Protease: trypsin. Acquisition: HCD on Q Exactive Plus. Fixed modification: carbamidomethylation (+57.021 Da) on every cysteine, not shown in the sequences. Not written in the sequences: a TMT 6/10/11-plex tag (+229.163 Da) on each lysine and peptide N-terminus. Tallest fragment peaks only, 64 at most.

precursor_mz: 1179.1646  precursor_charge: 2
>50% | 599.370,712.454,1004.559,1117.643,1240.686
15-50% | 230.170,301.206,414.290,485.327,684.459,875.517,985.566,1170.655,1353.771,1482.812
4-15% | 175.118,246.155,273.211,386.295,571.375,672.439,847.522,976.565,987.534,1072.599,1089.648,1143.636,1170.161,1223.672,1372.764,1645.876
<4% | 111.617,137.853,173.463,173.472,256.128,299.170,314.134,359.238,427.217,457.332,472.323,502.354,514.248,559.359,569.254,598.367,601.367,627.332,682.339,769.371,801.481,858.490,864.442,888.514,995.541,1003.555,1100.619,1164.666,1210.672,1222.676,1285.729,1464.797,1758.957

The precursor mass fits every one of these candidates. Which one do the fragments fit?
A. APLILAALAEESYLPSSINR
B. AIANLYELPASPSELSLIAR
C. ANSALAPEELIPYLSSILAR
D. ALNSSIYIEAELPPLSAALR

AIANLYELPASPSELSLIAR, choice B. Matched b and y ions per candidate: 2 for A, 26 for B, 6 for C and 4 for D.

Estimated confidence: 0.99
What each peak is:
175.118 → y1
230.170 → whole tag
246.155 → y2
256.128 → PAS internal
273.211 → a1
299.170 → IAN internal
301.206 → b1
314.134 → PSE internal
359.238 → y3
386.295 → a2
414.290 → b2
427.217 → PSEL internal
457.332 → a3
472.323 → y4
485.327 → b3
514.248 → PSELS internal
559.359 → y5
569.254 → PASPSE internal
571.375 → a4
599.370 → b4
627.332 → PSELSL internal
672.439 → y6
684.459 → a5
712.454 → b5
801.481 → y7
847.522 → a6
858.490 → b6-NH3
875.517 → b6
888.514 → y8
976.565 → a7
985.566 → y9
987.534 → b7-NH3
1004.559 → b7
1072.599 → y10
1089.648 → a8
1100.619 → b8-NH3
1117.643 → b8
1143.636 → y11
1170.161 → parent-H2O++
1170.655 → parent-NH3++
1222.676 → y12-H2O
1223.672 → y12-H2O 13C
1240.686 → y12
1285.729 → b10
1353.771 → y13
1372.764 → b11
1464.797 → y14-H2O
1482.812 → y14
1645.876 → y15
1758.957 → y16